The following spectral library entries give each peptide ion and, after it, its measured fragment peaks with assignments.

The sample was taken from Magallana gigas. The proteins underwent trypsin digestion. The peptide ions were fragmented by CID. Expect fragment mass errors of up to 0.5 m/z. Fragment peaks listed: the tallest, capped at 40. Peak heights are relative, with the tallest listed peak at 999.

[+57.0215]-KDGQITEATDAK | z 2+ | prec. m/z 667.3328
218.11,171 y_2
301.18,84 b_2
333.27,49 y_3
434.28,79 y_4
469.29,67 b_4-NH3
505.28,194 y_5
582.27,51 b_5-NH3
599.34,199 b_5
630.57,239
634.31,122 y_6
635.22,48 y_6 M+1
636.15,157
636.95,69
644.75,192
645.44,149
648.54,73
649.50,259
650.42,121
657.70,104
658.60,999 precursor-H2O^2
659.38,194
735.38,444 y_7
736.38,130 y_7 M+1
829.46,124 b_7
830.56,72
848.49,308 y_8
849.47,101 y_8 M+1
900.50,82 b_8
976.58,49 y_9
1001.45,55 b_9
1033.52,485 y_10
1034.51,194 y_10 M+1
1098.46,53 b_10-H2O
1099.54,53
1116.49,704 b_10
1117.52,306 b_10 M+1
1148.52,628 y_11
1149.53,313 y_11 M+1
1187.52,106 b_11
1188.56,59 b_11 M+1
Chance of being right: 90%

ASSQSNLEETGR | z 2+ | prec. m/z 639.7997
232.16,57 y_2
333.30,161 y_3
462.28,332 y_4
463.25,54 y_4 M+1
508.14,58
517.34,126 y_9^2
543.00,101
551.91,999 y_10-H2O^2
552.87,57
558.21,58 b_6-NH3
560.88,609 y_10^2
575.29,47 b_6
591.23,584 y_5
592.24,103 y_5 M+1
595.55,46
600.41,52
604.28,68 y_11^2
604.90,56
613.12,175
613.93,60
617.61,49
621.99,741
623.01,141
630.08,122
630.95,992 precursor-H2O^2
631.80,57
670.35,48 b_7-H2O
671.32,115 b_7-NH3
688.34,99 b_7
704.34,224 y_6
705.41,52 y_6 M+1
712.90,143
800.38,99 b_8-NH3 or y_7-H2O
817.37,85 b_8
818.42,270 y_7
819.39,91 y_7 M+1
905.42,509 y_8
906.40,163 y_8 M+1
946.36,71 b_9
1033.43,46 y_9
Chance of being right: 99%